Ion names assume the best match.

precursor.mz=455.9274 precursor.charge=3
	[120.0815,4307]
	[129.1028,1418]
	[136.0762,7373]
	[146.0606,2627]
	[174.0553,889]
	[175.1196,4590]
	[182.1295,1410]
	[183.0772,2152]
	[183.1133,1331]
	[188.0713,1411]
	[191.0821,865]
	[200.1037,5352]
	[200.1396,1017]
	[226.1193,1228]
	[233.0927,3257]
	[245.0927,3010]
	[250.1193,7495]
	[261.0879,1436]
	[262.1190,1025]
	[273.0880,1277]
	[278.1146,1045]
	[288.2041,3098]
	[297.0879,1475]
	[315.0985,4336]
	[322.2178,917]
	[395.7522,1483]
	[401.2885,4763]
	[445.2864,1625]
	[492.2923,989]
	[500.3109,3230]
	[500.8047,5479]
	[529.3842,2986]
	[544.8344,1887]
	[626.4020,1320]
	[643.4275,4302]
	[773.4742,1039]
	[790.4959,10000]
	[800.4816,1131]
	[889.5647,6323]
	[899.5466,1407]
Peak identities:
175.1196 → y1
288.2041 → y2
401.2885 → y3
529.3842 → y4
643.4275 → y5
322.2178 → y5 2+
790.4959 → y6
395.7522 → y6 2+
889.5647 → y7
445.2864 → y7 2+
544.8344 → y9 2+
278.1146 → b2
626.4020 → y5-NH3
773.4742 → y6-NH3
500.8047 → y8-NH3 2+
261.0879 → b2-NH3
250.1193 → a2
200.1037 → internal-AQ
262.1190 → internal-FN
120.0815 → immonium F
136.0762 → immonium Y
Interpretation: NYAQVFNKLIR
Match confidence: 99%
Mods: none
Elemental formula: C63H100N18O16
Calculated monoisotopic mass: 1364.7565 Da
Precursor error: +2.9 ppm
Share of listed intensity explained: 69%
Bond coverage: 8 of 10
Taxon: Homo sapiens
Order not shown by the fragments: N1-Y2, A3-Q4

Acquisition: Material from Homo sapiens was analysed. Digestion was done with trypsin. The experiment used HCD for fragmentation.